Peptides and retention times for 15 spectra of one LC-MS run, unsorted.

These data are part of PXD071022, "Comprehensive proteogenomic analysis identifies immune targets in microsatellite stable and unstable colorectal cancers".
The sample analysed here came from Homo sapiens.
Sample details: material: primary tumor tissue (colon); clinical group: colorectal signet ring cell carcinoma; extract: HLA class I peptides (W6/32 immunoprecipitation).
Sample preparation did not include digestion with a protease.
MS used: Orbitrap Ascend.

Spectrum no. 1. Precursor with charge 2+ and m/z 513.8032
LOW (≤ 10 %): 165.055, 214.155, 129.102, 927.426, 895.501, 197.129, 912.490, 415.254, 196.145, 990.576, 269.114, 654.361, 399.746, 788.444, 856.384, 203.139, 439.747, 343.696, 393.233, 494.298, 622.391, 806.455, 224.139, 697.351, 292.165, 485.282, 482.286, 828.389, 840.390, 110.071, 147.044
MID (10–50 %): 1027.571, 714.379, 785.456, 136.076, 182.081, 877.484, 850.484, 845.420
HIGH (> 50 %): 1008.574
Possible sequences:
1. QIYKKYAL, high
Fragment ions: 785.456 y6, 136.076 imm(Y), 214.155 a2, 895.501 b7, 203.139 y2, 439.747 b7-NH3^2+, 393.233 y6^2+, 494.298 y4, 622.391 y5, 806.455 b6-H2O, 224.139 b2-H2O
Retention time: 46.6 min

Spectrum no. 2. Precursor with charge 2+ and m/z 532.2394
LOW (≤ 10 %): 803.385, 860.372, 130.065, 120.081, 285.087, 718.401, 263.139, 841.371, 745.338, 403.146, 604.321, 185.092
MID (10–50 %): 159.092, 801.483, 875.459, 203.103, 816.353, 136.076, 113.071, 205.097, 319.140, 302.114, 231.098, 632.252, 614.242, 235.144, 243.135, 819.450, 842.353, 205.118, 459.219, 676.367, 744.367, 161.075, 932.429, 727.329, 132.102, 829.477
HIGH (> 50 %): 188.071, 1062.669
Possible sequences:
1. TEGDTQLNW, high
Fragment ions: 159.092 imm(W), 203.103 a2, 816.353 y7-NH3, 205.097 y1, 319.140 y2, 302.114 y2-NH3, 231.098 b2, 632.252 b6, 614.242 b6-H2O, 842.353 b8-NH3, 727.329 b7-H2O, 841.371 b8-H2O, 745.338 b7, 403.146 b4
Retention time: 73.6 min

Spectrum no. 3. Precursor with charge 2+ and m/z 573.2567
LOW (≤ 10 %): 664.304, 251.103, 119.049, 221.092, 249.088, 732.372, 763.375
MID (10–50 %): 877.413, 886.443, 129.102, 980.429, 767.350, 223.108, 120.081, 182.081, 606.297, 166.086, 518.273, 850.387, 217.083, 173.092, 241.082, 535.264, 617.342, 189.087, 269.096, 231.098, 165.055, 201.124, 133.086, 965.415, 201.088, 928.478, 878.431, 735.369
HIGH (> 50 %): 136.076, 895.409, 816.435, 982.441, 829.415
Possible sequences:
1. YSQERVNCF, high
Fragment ions: 136.076 imm(Y), 895.409 y7, 982.441 y8, 877.413 b7, 980.429 b8, 767.350 y6, 223.108 a2, 120.081 imm(F), 166.086 y1, 269.096 y2, 965.415 y8-NH3, 664.304 b5, 251.103 b2, 763.375 b6
Retention time: 54.7 min

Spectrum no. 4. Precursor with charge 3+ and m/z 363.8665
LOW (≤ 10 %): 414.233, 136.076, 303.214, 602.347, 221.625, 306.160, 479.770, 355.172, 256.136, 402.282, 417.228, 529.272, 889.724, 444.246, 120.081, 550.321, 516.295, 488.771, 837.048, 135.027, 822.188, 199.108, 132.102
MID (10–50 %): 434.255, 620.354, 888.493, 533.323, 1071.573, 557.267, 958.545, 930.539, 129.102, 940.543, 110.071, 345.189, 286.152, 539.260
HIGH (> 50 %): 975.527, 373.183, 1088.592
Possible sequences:
1. RESPSVKRM, high
Fragment ions: 373.183 b3, 434.255 y3, 620.354 y5, 533.323 y4, 557.267 b5, 345.189 a3, 286.152 b2, 539.260 b5-H2O, 602.347 y5-H2O, 306.160 y2, 355.172 b3-H2O, 417.228 y3-NH3, 529.272 a5, 516.295 y4-NH3
Retention time: 14.8 min

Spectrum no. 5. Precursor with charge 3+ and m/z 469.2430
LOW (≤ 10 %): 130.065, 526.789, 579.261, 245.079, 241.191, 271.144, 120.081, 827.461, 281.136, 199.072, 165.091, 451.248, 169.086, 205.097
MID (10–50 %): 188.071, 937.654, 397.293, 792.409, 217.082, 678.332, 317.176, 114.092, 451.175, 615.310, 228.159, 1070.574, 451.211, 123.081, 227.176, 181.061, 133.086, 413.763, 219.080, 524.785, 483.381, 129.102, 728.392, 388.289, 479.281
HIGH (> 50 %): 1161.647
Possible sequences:
1. DEIRTLVKDMW, high
Fragment ions: 1161.647 y9, 217.082 a2, 678.332 y5, 615.310 b5, 1070.574 b9, 524.785 y8^2+, 728.392 b6, 526.789 b9-H2O^2+, 579.261 y4, 245.079 b2, 827.461 b7, 205.097 y1
Retention time: 106.1 min

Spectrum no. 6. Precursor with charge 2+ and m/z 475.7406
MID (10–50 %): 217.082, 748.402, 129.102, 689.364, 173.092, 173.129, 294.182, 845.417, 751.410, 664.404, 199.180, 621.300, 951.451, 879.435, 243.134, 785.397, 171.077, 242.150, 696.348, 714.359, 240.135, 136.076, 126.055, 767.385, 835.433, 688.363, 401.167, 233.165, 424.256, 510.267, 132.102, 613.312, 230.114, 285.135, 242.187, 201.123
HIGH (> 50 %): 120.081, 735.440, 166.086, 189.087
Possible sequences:
1. ASVFHATAF, high
Fragment ions: 120.081 imm(F), 166.086 y1, 879.435 y8, 785.397 b8, 696.348 b7-H2O, 714.359 b7, 240.135 b3-H2O, 767.385 b8-H2O, 613.312 b6
Retention time: 70.7 min

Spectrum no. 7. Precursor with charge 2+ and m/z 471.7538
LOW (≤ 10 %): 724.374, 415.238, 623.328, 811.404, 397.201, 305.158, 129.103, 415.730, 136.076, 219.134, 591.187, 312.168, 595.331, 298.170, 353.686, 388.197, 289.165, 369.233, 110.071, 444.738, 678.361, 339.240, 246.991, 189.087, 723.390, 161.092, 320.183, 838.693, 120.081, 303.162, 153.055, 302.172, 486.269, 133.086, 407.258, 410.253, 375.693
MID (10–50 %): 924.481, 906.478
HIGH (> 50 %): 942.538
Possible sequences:
1. ESRIHTSL, high
Fragment ions: 724.374 b6, 623.328 b5, 811.404 b7, 397.201 b7-H2O^2+, 219.134 y2, 312.168 b5^2+, 595.331 a5, 353.686 b6-H2O^2+, 110.071 imm(H), 189.087 a2, 320.183 y3, 303.162 b5-H2O^2+, 302.172 y3-H2O, 486.269 b4
Retention time: 31.4 min

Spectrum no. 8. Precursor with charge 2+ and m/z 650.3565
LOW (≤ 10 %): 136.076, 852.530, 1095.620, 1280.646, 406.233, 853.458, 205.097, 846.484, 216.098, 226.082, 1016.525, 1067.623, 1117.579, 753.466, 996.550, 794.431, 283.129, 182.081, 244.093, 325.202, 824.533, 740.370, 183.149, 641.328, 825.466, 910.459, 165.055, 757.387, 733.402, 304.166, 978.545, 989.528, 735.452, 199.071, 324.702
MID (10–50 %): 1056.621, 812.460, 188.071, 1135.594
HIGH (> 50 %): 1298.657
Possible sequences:
1. NEPIIRTATVW, high
Fragment ions: 1056.621 y9, 1095.620 b10, 205.097 y1, 846.484 y7, 216.098 a2, 226.082 b2-H2O, 1067.623 a10, 996.550 b9, 244.093 b2, 733.402 y6, 304.166 y2, 978.545 b9-H2O
Retention time: 84.0 min

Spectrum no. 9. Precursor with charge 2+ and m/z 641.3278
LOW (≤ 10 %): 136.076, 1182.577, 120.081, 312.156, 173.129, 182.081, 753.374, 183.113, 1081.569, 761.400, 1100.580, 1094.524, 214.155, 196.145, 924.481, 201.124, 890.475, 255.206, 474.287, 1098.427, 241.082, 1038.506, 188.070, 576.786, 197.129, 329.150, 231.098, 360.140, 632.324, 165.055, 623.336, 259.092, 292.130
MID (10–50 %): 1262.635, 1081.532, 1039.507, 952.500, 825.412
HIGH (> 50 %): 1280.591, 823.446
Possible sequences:
1. VTEEPQRLFY, high
Fragment ions: 823.446 y6, 1081.532 y8, 136.076 imm(Y), 1182.577 y9, 120.081 imm(F), 312.156 b3-H2O, 173.129 a2, 182.081 y1, 183.113 b2-H2O, 1100.580 b9, 201.124 b2, 241.082 int EE-H2O, 329.150 y2, 231.098 int TE, 360.140 int TEE, 632.324 precursor-H2O^2+, 259.092 int EE
Retention time: 74.6 min

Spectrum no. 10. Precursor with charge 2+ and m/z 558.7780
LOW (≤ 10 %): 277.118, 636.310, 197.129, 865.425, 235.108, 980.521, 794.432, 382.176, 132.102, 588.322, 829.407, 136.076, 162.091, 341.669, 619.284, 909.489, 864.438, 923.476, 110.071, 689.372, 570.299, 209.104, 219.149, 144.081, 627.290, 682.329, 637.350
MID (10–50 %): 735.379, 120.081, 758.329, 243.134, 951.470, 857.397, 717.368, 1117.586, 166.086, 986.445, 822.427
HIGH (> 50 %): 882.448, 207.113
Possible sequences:
1. SFFVRGQEF, high
Fragment ions: 882.448 y7, 207.113 a2, 735.379 y6, 120.081 imm(F), 951.470 b8, 717.368 y6-H2O, 166.086 y1, 822.427 b7, 277.118 y2-H2O, 636.310 y5, 865.425 y7-NH3, 235.108 b2, 794.432 a7, 382.176 b3, 619.284 y5-NH3, 864.438 y7-H2O, 923.476 a8, 637.350 b5
Retention time: 82.6 min

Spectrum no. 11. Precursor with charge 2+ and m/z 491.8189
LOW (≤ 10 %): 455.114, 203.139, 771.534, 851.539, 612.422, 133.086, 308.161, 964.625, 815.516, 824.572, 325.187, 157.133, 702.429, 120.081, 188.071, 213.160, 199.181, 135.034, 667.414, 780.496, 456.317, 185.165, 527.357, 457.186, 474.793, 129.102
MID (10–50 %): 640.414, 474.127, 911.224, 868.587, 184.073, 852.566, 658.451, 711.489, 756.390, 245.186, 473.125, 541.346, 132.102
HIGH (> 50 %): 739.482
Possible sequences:
1. NPLTKLLAI, high
Fragment ions: 868.587 y8, 658.451 y6, 132.102 y1, 203.139 y2, 771.534 y7, 851.539 b8, 308.161 b3-NH3, 325.187 b3, 667.414 b6, 780.496 b7
Retention time: 112.9 min

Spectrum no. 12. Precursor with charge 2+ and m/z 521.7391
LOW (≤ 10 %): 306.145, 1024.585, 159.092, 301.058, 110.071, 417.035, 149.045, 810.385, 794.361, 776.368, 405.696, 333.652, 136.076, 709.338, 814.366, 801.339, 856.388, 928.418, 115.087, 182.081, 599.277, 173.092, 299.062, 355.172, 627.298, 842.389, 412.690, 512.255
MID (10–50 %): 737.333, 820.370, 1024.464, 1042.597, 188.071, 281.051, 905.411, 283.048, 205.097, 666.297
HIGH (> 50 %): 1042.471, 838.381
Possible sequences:
1. HERGGEATW, high
Fragment ions: 1042.471 precursor, 838.381 b8, 737.333 b7, 820.370 b8-H2O, 905.411 y8, 205.097 y1, 666.297 b6, 306.145 y2, 159.092 imm(W), 110.071 imm(H), 810.385 a8, 776.368 y7, 333.652 b6^2+, 709.338 a7
Retention time: 26.4 min

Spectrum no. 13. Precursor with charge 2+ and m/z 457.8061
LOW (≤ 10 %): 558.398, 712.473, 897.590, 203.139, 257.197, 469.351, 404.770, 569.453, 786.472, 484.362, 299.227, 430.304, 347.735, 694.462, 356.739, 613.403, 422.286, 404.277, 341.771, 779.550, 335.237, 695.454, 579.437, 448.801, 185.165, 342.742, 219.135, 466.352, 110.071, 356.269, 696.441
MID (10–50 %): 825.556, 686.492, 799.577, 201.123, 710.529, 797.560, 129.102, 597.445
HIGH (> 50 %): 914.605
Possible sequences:
1. DIKKKVIA, high
Fragment ions: 914.605 precursor, 825.556 b7, 686.492 y6, 799.577 y7, 201.123 a2, 797.560 a7, 558.398 y5, 712.473 b6, 203.139 y2, 257.197 int KK, 469.351 int KKVI, 404.770 b7-NH3^2+, 484.362 int KKKV, 430.304 y4, 347.735 b6-H2O^2+, 694.462 b6-H2O, 356.739 b6^2+, 613.403 b5, 404.277 b7-H2O^2+, 335.237 y6-NH3^2+, 448.801 precursor-H2O^2+
Retention time: 18.3 min

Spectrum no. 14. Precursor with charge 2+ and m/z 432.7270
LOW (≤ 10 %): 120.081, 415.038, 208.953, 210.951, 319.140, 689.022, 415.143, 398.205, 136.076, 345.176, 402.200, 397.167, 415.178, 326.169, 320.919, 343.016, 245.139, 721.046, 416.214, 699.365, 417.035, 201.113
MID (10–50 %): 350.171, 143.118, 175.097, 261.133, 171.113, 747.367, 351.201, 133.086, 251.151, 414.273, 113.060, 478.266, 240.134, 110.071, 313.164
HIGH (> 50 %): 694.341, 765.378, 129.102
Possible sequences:
1. VASEKPSF, high
Fragment ions: 694.341 y6, 765.378 y7, 350.171 y3, 143.118 a2, 171.113 b2, 747.367 y7-H2O, 478.266 y4, 240.134 b3-H2O, 120.081 imm(F), 345.176 int SEK, 416.214 int ASEK, 699.365 b7
Retention time: 35.7 min

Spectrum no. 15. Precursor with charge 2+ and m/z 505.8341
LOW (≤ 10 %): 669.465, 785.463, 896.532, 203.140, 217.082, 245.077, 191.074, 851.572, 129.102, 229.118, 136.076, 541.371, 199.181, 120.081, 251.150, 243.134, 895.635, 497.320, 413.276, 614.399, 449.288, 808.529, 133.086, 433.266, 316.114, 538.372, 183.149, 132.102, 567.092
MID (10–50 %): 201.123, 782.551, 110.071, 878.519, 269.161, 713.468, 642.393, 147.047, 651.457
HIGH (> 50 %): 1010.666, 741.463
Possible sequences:
1. DIIKKPIAL, high
Fragment ions: 1010.666 precursor, 201.123 a2, 782.551 y7, 669.465 y6, 203.140 y2, 229.118 b2, 541.371 y5, 895.635 y8, 497.320 precursor-NH3^2+, 413.276 y4, 808.529 b7, 132.102 y1
Retention time: 67.2 min